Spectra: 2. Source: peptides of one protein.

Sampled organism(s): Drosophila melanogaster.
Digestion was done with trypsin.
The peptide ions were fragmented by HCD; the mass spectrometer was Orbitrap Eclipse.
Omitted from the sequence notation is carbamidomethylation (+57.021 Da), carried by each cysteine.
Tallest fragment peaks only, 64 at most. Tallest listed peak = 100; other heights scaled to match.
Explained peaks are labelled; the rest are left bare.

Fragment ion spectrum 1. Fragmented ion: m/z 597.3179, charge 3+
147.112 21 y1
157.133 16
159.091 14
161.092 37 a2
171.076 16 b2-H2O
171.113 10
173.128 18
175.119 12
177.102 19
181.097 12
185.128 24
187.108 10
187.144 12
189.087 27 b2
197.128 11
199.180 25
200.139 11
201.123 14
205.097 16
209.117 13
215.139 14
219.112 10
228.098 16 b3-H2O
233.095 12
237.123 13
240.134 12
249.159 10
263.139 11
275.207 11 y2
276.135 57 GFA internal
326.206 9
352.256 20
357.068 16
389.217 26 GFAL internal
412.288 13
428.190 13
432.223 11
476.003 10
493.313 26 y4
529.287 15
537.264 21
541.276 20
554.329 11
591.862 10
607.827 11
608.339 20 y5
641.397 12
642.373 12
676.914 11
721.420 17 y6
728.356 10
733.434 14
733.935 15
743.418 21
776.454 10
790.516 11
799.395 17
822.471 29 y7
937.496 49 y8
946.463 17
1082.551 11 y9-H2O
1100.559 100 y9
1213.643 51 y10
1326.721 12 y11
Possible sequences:
1. STGFALIYDTLDFAKK	99%

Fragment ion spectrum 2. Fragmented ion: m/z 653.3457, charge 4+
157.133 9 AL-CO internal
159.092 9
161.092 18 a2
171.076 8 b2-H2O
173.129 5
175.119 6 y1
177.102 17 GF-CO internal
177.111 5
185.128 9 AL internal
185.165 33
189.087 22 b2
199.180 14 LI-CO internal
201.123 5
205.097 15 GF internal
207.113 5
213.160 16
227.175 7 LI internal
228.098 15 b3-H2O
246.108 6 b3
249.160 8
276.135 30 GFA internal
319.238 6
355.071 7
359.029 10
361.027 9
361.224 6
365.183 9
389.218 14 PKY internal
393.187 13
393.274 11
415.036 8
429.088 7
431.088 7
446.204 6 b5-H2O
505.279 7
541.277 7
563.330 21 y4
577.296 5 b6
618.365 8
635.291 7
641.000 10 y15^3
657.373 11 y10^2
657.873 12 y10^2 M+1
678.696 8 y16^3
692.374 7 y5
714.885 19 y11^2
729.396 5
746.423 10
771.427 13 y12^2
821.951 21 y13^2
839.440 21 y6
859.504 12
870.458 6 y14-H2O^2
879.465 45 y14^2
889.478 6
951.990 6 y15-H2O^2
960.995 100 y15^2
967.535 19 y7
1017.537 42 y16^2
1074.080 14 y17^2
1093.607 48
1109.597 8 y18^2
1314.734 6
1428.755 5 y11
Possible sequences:
1. STGFALIYDTLDFAKKFEPKYR	99%
Likely interfering peptide: VISFLQLMNLK (2+), giving 213.160 (b2); 505.279 (y4); 618.365 (y5); 746.423 (y6); 859.504 (y7); 1093.607 (y9)

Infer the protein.
40S ribosomal protein S24 (RpS24, Q9W229).

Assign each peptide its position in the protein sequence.
STGFALIYDTLDFAKK (70-85), STGFALIYDTLDFAKKFEPKYR (70-91).

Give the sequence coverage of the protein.
22 of the 131 residues, or 17%.